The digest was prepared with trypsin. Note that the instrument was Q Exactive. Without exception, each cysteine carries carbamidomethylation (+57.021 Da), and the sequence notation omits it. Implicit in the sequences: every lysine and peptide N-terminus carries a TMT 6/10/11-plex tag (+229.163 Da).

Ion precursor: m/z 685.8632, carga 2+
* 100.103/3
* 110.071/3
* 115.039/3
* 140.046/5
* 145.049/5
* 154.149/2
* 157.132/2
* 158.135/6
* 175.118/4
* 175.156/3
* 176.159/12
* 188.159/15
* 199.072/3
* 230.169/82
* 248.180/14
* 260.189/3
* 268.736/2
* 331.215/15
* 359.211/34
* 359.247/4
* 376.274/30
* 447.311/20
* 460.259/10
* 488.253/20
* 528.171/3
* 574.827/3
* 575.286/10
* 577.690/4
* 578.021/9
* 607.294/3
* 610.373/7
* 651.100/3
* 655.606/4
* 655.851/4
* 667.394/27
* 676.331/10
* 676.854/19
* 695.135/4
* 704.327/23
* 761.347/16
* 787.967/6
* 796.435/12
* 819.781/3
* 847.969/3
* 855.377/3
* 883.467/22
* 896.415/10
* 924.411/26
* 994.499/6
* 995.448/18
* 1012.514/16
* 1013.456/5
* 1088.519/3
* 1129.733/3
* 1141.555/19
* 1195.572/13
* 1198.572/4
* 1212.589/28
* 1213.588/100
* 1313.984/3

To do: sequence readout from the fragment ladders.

The precursor's neutral mass is 1369.712 Da, given m/z 685.8632 and charge 2+.

y series | from C-terminus | start H2O + H+ (19.018):
y1 376.274: +357.256 = K(+229.16)
y2 447.311: +71.037 = A
y3 610.373: +163.062 = Y
y4 667.394: +57.021 = G
y5 796.435: +129.041 = E
y6 883.467: +87.032 = S
y7 1012.514: +129.047 = E
Subtracting the last y ion from MH+: 358.21 = E with the terminal +229.16

Reading the b ions from the N-terminus, with a proton (1.007) as the start:
b1 359.211: +358.204 = E with the terminal +229.16
b2 488.253: +129.042 = E
b3 575.286: +87.033 = S
b4 704.327: +129.041 = E
b5 761.347: +57.020 = G
b6 924.411: +163.064 = Y
b7 995.448: +71.037 = A
From: last b ion; to: whole peptide (MH+ - H2O); difference: 357.26 = K(+229.16)

EESEGYAK matches; calculated mass 1369.713 Da.

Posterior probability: 99%
What each peak is: y1 at 376.274 | y2 at 447.311 | y3 at 610.373 | y4 at 667.394 | y5 at 796.435 | y6 at 883.467 | y7 at 1012.514 | b1 at 359.211 | b2 at 488.253 | b3 at 575.286 | b4 at 704.327 | b5 at 761.347 | b6 at 924.411 | b7 at 995.448 | y1-NH3 at 359.247 | y7-H2O at 994.499 | a1 at 331.215 | a2 at 460.259 | a4 at 676.331 | a6 at 896.415 | p-H2O 2+ at 676.854 | tag ion at 230.169